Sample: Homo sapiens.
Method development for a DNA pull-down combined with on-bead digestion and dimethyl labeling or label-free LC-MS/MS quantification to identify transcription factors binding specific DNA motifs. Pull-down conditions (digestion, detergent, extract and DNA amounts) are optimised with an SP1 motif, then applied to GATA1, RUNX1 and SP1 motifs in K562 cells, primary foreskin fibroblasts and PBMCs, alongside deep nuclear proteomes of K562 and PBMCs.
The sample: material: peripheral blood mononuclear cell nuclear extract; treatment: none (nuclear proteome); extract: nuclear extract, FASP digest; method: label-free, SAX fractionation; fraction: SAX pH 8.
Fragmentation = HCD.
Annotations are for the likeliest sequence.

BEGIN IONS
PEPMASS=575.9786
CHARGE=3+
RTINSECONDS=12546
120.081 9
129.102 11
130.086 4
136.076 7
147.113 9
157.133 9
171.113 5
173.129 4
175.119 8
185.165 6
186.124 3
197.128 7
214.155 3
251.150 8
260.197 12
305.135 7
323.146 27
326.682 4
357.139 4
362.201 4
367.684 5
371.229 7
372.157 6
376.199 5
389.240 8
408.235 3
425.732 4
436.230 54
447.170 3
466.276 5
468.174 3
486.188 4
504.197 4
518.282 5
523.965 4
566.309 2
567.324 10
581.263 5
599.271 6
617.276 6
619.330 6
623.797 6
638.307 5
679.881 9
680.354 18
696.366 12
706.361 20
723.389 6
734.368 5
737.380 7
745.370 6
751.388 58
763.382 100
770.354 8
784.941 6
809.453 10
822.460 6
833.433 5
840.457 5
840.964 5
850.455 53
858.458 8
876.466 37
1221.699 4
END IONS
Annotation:
147.113 → y(1) +K
260.197 → y(2) +L
389.240 → y(3) +E
518.282 → y(4) +E
619.330 → y(5) +T
706.361 → y(6) +S
763.382 → y(7) +G
876.466 → y(8) +I
323.146 → b(3) +NAH
436.230 → b(4) +L
680.354 → b(6) +PF
751.388 → b(7) +A
376.199 → b(7)++
850.455 → b(8) +V
425.732 → b(8)++
129.102 → y(1)-H2O
130.086 → y(1)-NH3
371.229 → y(3)-H2O
745.370 → y(7)-H2O
858.458 → y(8)-H2O
305.135 → b(3)-H2O
734.368 → b(7)-NH3
367.684 → b(7)-NH3++
833.433 → b(8)-NH3
408.235 → a(4)
723.389 → a(7)
822.460 → a(8)
171.113 → internal AV
251.150 → internal HL
447.170 → internal STEE
120.081 → Imm-F
Suggested sequence: NAHLPFAVIGSTEELK 99%
Formula: C78H124N20O24 | Monoisotopic mass: 1724.9097 Da | Precursor error: +2.5 ppm | Share of listed intensity explained: 73% | Taxon: Homo sapiens | Stretches of unproven order: N1-H3, P5-F6